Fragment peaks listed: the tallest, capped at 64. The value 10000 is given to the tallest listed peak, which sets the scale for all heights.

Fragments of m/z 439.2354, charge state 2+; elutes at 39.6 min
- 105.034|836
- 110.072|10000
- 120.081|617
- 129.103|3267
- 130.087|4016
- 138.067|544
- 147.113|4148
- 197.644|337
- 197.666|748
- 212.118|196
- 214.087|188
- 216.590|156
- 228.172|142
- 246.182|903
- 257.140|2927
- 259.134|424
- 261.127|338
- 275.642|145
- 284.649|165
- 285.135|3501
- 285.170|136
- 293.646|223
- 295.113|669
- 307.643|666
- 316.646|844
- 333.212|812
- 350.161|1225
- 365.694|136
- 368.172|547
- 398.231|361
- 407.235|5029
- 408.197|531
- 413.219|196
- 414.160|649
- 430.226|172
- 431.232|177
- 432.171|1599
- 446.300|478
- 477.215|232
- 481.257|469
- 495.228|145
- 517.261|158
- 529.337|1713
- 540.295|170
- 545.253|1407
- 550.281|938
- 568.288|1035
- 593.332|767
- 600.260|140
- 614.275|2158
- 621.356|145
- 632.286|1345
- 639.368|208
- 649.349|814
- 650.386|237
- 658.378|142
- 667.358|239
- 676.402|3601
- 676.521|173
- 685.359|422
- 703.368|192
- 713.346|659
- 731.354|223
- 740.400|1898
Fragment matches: imm(H) (110.072); imm(F) (120.081); y1-H2O (129.103); y1-NH3 (130.087); y1 (147.113); y2-H2O (228.172); y2 (246.182); a2 (257.140); int(M(+15.99)L) (261.127); b2 (285.135); int(FM(+15.99)) (295.113); b5-H2O++ (307.643); b5++ (316.646); y3 (333.212); b3-CH4SO (368.172); precursor-CH4SO++ (407.235); int(FM(+15.99)L) (408.197); b3-H2O (414.160); precursor-H2O++ (430.226); b3 (432.171); y4 (446.300); b4-CH4SO (481.257); int(FM(+15.99)LS) (495.228); a4 (517.261); y5-CH4SO (529.337); b4 (545.253); b5-CH4SO (568.288); y5 (593.332); b5-H2O (614.275); b5 (632.286); b6-CH4SO (667.358); y6-CH4SO (676.402); b6-H2O (713.346); b6 (731.354); y6 (740.400)
Likeliest peptide: HFM(+15.99)LSVK (confidence 99%)
Calculated mass: 876.4528 Da; Error: +4.0 ppm; Share of listed intensity explained: 85%; Bond coverage: 6 of 6; Observed mass: 876.456 Da

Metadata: Sample from Homo sapiens. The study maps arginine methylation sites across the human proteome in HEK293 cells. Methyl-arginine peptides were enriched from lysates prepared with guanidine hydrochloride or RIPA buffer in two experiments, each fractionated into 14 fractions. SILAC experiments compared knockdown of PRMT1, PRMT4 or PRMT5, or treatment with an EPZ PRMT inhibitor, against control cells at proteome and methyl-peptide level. The sample: strain: HEK293; material: cells; fraction: 14. Digested with trypsin. Spectra were acquired by HCD fragmentation.